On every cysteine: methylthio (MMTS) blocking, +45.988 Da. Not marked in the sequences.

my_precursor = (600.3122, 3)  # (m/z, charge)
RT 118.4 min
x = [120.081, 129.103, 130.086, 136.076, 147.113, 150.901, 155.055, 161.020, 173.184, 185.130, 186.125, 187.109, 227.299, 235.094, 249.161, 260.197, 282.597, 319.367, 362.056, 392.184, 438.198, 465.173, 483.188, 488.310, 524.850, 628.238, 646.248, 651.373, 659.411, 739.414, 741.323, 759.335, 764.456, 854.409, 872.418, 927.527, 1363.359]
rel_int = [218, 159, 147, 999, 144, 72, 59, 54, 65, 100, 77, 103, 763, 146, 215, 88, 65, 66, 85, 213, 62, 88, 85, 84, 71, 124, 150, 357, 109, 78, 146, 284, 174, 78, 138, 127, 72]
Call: EDTHYLLYIYDLIK, high
Mods: none
Calculated mass: 1797.9189 Da
Mass error: -2.3 ppm
Intensity explained: 59%
Backbone bonds with an ion: 9 of 13
Stretches of unproven order: E1-H4, D11-L12
Fragment assignments: {"147.113": "y1+", "260.197": "y2+", "488.310": "y4+", "651.373": "y5+", "764.456": "y6+", "927.527": "y7+", "483.188": "b4+", "646.248": "b5+", "759.335": "b6+", "872.418": "b7+", "129.103": "y1-H2O+", "130.086": "y1-NH3+", "465.173": "b4-H2O+", "628.238": "b5-H2O+", "741.323": "b6-H2O+", "854.409": "b7-H2O+", "392.184": "int. IYD", "136.076": "Imm-Y"}

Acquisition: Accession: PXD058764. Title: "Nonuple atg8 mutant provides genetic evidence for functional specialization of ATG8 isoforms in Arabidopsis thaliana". Source organism: Arabidopsis thaliana. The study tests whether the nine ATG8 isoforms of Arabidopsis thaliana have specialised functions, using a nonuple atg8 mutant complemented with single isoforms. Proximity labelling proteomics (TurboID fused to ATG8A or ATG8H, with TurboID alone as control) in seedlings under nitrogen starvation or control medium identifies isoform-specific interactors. Conditions of this sample: strain: Col-0; material: seedlings, 7-day-old; extract: streptavidin pull-down of biotinylated proteins, on-bead trypsin digest. The peptides come from proteins digested with trypsin. Instrument = Orbitrap Exploris 480; fragmentation = HCD.